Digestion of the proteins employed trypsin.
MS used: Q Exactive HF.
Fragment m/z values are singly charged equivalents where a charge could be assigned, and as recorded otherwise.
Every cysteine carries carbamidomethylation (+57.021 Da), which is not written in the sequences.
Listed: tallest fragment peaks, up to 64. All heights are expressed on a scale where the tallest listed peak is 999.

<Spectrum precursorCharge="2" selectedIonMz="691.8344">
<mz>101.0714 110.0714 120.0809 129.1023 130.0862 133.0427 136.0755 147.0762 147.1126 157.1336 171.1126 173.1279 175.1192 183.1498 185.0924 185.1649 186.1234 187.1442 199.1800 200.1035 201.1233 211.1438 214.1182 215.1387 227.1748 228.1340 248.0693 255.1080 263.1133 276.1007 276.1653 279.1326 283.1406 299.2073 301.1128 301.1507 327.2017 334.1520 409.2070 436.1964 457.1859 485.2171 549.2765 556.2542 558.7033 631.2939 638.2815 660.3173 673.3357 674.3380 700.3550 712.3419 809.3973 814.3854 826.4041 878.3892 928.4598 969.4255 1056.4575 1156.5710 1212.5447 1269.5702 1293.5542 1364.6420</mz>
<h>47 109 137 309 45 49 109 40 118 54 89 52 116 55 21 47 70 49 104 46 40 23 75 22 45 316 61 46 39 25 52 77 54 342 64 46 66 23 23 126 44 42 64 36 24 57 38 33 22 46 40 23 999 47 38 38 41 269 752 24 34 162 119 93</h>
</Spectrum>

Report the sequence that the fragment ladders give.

Precursor record: m/z 691.8344 | charge 2+ | neutral mass 1381.654 Da.

In the y series, reading runs from the C-terminus and begins at water plus a proton (19.018):
y1 175.1192: +156.1014 = R
y2 276.1653: +101.0461 = T
y3 436.1964: +160.0311 = C(+57.02)
y4 549.2765: +113.0801 = L/I
y5 712.3419: +163.0654 = Y
y6 809.3973: +97.0554 = P
y7 969.4255: +160.0282 = C(+57.02)
y8 1056.4575: +87.0320 = S
y? 1212.5447: +156.0872 = maybe R, or G + V; order not shown
y? 1269.5702: +57.0255 = G
End of the y ladder to MH+: 113.09 = L/I

For the b series, read from the N-terminus and start from a proton (1.007):
b2 171.1126: +170.1053 = maybe A + V, or G + L/I; order not shown
b3 228.1340: +57.0214 = G
b4 327.2017: +99.0677 = V

The peptide IGGVSCPYICTR is the match, with a theoretical mass of 1381.648 Da. Caveat: nothing in these steps tells L from I.

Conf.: 99%
Labelled peaks: 809.3973 (y6), 1056.4575 (y8), 299.2073 (a4), 228.1340 (b3), 969.4255 (y7), 1269.5702 (y11), 436.1964 (y3), 175.1192 (y1), 136.0755 (imm Y), 171.1126 (b2), 214.1182 (internal GGV), 327.2017 (b4), 549.2765 (y4), 248.0693 (internal SC), 276.1653 (y2), 133.0427 (imm C(cam)), 301.1507 (internal GGVS), 485.2171 (y7++), 556.2542 (b6-H2O), 1212.5447 (y10), 712.3419 (y5)